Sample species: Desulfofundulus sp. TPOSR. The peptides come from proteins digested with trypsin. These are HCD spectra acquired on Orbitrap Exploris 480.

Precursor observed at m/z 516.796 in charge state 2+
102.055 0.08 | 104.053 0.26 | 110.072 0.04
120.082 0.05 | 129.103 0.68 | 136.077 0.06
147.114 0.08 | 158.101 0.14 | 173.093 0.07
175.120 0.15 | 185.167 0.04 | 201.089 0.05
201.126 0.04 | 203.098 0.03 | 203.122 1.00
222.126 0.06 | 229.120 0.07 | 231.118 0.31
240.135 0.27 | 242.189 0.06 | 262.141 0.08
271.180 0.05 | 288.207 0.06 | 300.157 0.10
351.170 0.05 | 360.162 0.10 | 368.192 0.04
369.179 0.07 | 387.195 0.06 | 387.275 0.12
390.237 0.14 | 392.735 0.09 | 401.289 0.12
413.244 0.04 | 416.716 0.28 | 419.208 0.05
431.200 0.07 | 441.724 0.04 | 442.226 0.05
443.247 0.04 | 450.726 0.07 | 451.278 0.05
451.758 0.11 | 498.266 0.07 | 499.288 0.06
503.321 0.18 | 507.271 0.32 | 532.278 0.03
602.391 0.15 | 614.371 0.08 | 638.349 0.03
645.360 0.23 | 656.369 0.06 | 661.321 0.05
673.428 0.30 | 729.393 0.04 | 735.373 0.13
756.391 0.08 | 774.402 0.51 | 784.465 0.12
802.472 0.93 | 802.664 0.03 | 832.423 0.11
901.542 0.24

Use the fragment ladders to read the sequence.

The precursor ion at m/z 516.796 carries charge 2+, so its neutral mass is 1031.577 Da.

y ions, from the C-terminus, starting at water plus a proton (19.018):
y1 147.114: +128.096 = K
y2 262.141: +115.027 = D
y3 390.237: +128.096 = K
y4 503.321: +113.084 = L/I
y5 602.391: +99.070 = V
y6 673.428: +71.037 = A
y7 802.472: +129.044 = E
y8 901.542: +99.070 = V
Intact peptide (MH+) less the final y ion: 131.04 = M

Series: b; read from: N-terminus; start: a proton (1.007):
b2 231.118: +230.111 = possibly M + V
b3 360.162: +129.044 = E
b4 431.200: +71.038 = A

The peptide in the match is MVEAVLKDK, at 1031.569 Da by calculation. The steps do not tell L from I, so the letters chosen there are not shown by the ladders.

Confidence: 0.99
Assigned peaks: 147.114 -> y1, 262.141 -> y2, 390.237 -> y3, 503.321 -> y4, 602.391 -> y5, 673.428 -> y6, 802.472 -> y7, 901.542 -> y8, 451.278 -> y8 2+, 231.118 -> b2, 360.162 -> b3, 431.200 -> b4, 129.103 -> y1-H2O, 784.465 -> y7-H2O, 392.735 -> y7-H2O 2+, 203.122 -> a2, 173.093 -> int EA-CO, 201.089 -> int EA, 201.126 -> int VE-CO, 229.120 -> int VE, 242.189 -> int LK, 300.157 -> int VEA, 413.244 -> int EAVL, 102.055 -> immonium E, 104.053 -> immonium M